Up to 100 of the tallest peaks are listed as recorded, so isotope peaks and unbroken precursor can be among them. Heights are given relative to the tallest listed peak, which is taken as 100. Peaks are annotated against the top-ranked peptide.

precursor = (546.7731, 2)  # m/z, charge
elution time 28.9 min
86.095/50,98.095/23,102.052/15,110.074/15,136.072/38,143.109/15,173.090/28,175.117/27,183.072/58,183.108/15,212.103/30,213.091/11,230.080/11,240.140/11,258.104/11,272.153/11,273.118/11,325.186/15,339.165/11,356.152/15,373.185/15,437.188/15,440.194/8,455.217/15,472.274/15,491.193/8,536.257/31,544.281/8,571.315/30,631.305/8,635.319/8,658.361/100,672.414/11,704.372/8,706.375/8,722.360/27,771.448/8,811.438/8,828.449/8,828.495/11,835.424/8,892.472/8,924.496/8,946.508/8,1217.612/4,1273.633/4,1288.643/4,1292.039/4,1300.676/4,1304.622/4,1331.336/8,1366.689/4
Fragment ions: y(1) +R = 175.117 | y(3) +M(+15.99)D = 437.188 | y(4) +V = 536.257 | y(5) +V = 635.319 | y(6) +S = 722.360 | y(7) +L = 835.424 | y(8) +G = 892.472 | b(3) +EAG = 258.104 | y(2)-17 = 273.118 | y(3)-64 = 373.185 | y(6)-64 = 658.361 | y(6)-18 = 704.372 | y(7)-64 = 771.448 | y(9)-17 = 946.508 | b(2)-18 = 183.072 | a(1) = 102.052 | a(2) = 173.090 | imm. L/I = 86.095
Rank 1: EAGLSVVM(+15.99)DR
Assignment confidence: 99%
Could also be: none
Formula: C44H77N13O17S
Mass error: +3.2 ppm
Backbone bonds with an ion: 7 of 9
Precursor neutral mass: 1091.532 Da
Order taken from the database: E1-A2, M8-D9

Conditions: Phosphoproteomic-style LC-MS/MS runs of what is probably Klebsiella pneumoniae, with peptides enriched by hydroxy acid-modified metal oxide chromatography (HAMMOC). Runs include enriched samples, a precipitate fraction and a magA-labelled sample set, each in duplicate. Enzymatic digestion was performed using trypsin.